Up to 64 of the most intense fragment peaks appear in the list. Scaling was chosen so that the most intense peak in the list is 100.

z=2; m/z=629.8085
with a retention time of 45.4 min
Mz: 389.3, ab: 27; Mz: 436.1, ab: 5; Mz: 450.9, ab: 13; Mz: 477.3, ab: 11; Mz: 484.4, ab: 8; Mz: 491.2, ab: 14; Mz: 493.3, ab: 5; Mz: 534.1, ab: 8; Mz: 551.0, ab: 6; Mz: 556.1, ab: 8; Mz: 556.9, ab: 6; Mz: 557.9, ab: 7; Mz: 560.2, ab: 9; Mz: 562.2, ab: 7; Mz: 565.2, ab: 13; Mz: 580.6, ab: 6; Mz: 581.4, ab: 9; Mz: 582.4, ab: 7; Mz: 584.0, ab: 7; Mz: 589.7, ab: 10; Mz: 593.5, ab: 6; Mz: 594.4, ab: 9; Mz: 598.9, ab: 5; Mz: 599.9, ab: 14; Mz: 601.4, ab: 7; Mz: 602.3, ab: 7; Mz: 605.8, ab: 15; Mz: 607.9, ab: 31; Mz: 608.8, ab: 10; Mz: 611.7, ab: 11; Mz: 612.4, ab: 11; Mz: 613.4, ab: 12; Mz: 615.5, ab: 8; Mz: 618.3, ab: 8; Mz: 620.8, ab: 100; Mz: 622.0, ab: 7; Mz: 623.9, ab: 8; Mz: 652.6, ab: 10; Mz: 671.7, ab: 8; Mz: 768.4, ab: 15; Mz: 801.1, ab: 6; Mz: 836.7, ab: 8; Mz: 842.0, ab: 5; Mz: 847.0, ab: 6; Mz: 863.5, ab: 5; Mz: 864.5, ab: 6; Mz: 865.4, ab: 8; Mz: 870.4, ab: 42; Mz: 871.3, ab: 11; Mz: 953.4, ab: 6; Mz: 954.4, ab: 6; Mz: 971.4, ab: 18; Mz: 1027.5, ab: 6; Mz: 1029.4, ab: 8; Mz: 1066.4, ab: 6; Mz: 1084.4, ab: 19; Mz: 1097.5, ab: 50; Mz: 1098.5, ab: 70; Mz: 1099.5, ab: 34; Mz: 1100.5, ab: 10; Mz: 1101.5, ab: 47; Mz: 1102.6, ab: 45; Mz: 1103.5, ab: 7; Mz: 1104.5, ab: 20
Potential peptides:
  (tmtpro)-GEC(mmts)TETLR 0.90
Elemental formula: C44[13C]7H88N12[15N]2O18S2; Matched intensity: 30%; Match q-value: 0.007
Annotated peaks: y3 389.3, y6 768.4, b2 491.2, b5 870.4, b6 971.4, b7 1084.4, y5-18 601.4, b6-18 953.4, b7-18 1066.4, a3 612.4, prec-18^2 620.8, b5 isotope 871.3

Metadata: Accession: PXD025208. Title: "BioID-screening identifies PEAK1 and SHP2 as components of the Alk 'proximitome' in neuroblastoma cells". Material from Homo sapiens was analysed. Sample details: strain: neuroblastoma cell line expressing inducible ALK-BirA*; material: cells; extract: streptavidin pull-down of biotinylated proteins. The protein sample was treated with trypsin for digestion. The measurements used Orbitrap Fusion Lumos as the mass spectrometer and CID for fragmentation. Low-resolution MS/MS; allow 0.5 m/z on fragment masses.